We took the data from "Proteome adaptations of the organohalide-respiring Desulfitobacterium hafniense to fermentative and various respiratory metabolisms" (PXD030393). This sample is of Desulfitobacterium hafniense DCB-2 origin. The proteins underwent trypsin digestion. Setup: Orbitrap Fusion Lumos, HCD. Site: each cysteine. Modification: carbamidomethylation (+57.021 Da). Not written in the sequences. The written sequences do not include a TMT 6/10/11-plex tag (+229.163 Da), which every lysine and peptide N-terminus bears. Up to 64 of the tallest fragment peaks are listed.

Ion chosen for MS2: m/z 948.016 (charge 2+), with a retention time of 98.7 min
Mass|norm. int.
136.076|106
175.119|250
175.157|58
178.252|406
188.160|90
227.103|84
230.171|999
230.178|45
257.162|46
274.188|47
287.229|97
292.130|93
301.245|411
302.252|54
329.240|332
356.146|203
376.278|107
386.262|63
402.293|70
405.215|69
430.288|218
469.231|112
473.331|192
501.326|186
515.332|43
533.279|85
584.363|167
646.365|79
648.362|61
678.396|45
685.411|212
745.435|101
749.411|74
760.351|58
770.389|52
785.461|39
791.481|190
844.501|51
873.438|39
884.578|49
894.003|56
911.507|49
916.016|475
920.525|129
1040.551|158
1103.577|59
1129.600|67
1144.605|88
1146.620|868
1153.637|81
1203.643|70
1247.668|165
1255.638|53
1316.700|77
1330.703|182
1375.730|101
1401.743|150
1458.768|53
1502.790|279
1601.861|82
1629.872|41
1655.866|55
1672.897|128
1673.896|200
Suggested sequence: VTAM(+15.99)TPEELYQIVR
P(correct): 0.99
Chemical formula: C81[13C]4H140N19[15N]O26S
Share of listed intensity explained: 72%
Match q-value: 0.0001
Protein: Rhodanese domain protein (Dhaf_1508, B8FP35)
Location: 61-74
Organism: Desulfitobacterium hafniense
Order taken from the database: P6-E7, Q11-I12
Peak assignments:
  136.076 Y immonium
  175.119 y1
  230.171 cleaved tag
  257.162 y2-NH3
  274.188 y2
  301.245 a1
  329.240 b1
  356.146 int. PEE
  402.293 a2
  405.215 int. LYQ
  430.288 b2
  469.231 int. PEEL
  473.331 a3
  501.326 b3
  515.332 y4
  584.363 b4-CH4SO
  648.362 b4
  678.396 y5
  685.411 b5-CH4SO
  749.411 b5
  760.351 int. PEELYQ
  791.481 y6
  911.507 b7-CH4SO
  916.016 parent-CH4SO++
  920.525 y7
  1040.551 b8-CH4SO
  1129.600 y9-NH3
  1146.620 y9
  1153.637 b9-CH4SO
  1247.668 y10
  1316.700 b10-CH4SO
  1330.703 y11-CH4SO
  1401.743 y12-CH4SO
  1502.790 y13-CH4SO